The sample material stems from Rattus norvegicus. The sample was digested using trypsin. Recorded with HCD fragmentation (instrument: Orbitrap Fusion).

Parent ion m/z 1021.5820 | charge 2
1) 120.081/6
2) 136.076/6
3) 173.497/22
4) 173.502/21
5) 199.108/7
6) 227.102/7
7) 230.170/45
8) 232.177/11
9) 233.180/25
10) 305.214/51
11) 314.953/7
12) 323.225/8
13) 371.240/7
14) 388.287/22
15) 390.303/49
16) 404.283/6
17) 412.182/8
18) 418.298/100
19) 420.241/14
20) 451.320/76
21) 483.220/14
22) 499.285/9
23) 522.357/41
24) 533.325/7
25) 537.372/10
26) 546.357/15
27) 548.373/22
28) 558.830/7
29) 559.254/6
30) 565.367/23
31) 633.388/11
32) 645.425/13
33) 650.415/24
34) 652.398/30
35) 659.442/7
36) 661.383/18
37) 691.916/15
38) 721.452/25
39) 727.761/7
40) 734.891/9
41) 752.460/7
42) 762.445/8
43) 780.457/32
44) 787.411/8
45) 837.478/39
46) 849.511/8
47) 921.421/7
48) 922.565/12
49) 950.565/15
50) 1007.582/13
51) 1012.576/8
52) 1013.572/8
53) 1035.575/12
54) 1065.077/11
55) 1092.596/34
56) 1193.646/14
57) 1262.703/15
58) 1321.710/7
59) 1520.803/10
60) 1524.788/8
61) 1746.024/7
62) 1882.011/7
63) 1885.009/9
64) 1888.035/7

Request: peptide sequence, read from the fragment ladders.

Taking the precursor at m/z 1021.5820 with its charge of 2+, we get a neutral mass of 2041.149 Da.

Start at 19.018 (water plus a proton) and follow the y series from the C-terminus:
y1 451.320: +432.302 = K(+304.21)
y2 522.357: +71.037 = A
y3 650.415: +128.058 = Q
y4 721.452: +71.037 = A
y5 849.511: +128.059 = Q
y(n) 1035.575: +186.064 = tentatively W, or A + D, or E + G, order unknown
y(n) 1092.596: +57.021 = G
y(n) 1262.703: +170.107 = tentatively A + V, or G + L/I, order unknown
From the final y ion to the full peptide (MH+): 779.45 = a gap that this step does not resolve

Stepping through the b ions from the N-terminus, beginning from a proton (1.007):
b1 418.298: +417.291 = L/I with the terminal +304.21
b2 565.367: +147.069 = F
b3 652.398: +87.031 = S
b4 780.457: +128.059 = Q
b5 837.478: +57.021 = G
b6 950.565: +113.087 = L/I
b7 1007.582: +57.017 = G
b(n) 1193.646: +186.064 = tentatively W, or A + D, or E + G, order unknown
b(n) 1321.710: +128.064 = Q
b(n) 1520.803: +199.093 = tentatively A + Q, order unknown
Step from the last b ion to MH+ less water: 503.34 = tentatively A + K(+304.21), order unknown

What the steps support is (tmtpro)-LFSQGLG{186.064}QAQAK(tmtpro); they leave the rest open. Each L may be isoleucine.

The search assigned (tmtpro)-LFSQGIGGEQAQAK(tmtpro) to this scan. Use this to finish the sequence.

186.064 = GE (calculated 186.064)
The whole peptide comes to 2041.145 Da, against 2041.149 measured.

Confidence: very strong, 99%
Assignments:
  120.081 imm F
  305.214 whole tag
  390.303 a1
  418.298 b1
  451.320 y1
  522.357 y2
  537.372 a2
  565.367 b2
  633.388 y3-NH3
  650.415 y3
  652.398 b3
  721.452 y4
  752.460 a4
  762.445 b4-H2O
  780.457 b4
  837.478 b5
  849.511 y5
  922.565 a6
  950.565 b6
  1007.582 b7
  1012.576 p-H2O 2+
  1035.575 y7
  1092.596 y8
  1193.646 b9
  1262.703 y10
  1321.710 b10
  1520.803 b12